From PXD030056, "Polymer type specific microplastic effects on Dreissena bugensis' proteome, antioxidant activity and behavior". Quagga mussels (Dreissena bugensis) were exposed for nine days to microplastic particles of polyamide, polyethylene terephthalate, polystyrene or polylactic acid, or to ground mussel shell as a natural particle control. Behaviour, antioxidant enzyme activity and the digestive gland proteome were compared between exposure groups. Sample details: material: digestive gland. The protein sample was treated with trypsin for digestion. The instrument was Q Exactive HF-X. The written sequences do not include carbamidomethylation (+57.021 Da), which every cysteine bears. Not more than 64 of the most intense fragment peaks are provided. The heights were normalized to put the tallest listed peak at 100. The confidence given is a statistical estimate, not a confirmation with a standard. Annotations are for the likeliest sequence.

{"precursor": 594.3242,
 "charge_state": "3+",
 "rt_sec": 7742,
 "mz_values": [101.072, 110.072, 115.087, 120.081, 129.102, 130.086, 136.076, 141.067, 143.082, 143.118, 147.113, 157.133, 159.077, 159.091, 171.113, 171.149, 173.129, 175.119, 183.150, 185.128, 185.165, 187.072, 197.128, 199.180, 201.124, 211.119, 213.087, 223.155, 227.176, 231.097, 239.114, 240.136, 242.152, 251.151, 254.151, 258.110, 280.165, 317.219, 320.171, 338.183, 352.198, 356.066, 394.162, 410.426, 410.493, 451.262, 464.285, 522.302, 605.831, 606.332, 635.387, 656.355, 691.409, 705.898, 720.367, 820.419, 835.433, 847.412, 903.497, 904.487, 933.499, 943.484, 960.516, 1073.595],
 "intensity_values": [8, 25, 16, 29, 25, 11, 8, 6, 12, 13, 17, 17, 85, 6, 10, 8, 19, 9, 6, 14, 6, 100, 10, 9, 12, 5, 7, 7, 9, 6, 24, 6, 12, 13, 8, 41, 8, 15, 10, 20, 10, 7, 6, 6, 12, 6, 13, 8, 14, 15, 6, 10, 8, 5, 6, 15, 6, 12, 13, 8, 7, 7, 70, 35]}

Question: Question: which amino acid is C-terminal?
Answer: Lysine [K].

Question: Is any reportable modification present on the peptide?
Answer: No, nothing to report.

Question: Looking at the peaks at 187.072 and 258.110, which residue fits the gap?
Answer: The peaks are 71.038 apart, matching alanine (A) with residue mass 71.037.

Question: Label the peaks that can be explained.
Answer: 110.07 H immonium | 115.09 internal AA-CO | 120.08 F immonium | 129.10 y1-H2O | 130.09 y1-NH3 | 143.08 internal AA | 143.12 internal LG-CO | 147.11 y1 | 157.13 internal AL-CO | 159.08 a2 | 171.11 internal LG | 173.13 internal VT-CO | 185.13 internal AL | 187.07 b2 | 201.12 internal VT | 211.12 internal TH-CO | 213.09 internal PD | 223.16 internal HL-CO | 239.11 internal TH | 251.15 internal HL | 258.11 b3 | 317.22 y3 | 320.17 internal VTH-H2O | 338.18 internal VTH | 352.20 internal THL | 464.29 y4 | 605.83 y11++ | 606.33 y11++ isotope | 656.36 y12++ | 691.41 y6 | 705.90 y13++ | 903.50 y8 | 943.48 y9-NH3 | 960.52 y9 | 1073.60 y10

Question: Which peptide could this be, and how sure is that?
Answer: DAALVTHLGPDNLFGLK
Assignment confidence: high

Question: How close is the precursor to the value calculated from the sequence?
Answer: The theoretical m/z is 594.3246, which gives an error of -0.7 ppm.

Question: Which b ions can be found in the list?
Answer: b2 and b3.

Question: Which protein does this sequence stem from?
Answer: Microtubule-associated protein futsch (DPMN_103399, A0A9D4H9P8, Dreissena polymorpha), residues 249 to 265.

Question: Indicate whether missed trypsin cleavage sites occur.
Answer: Zero.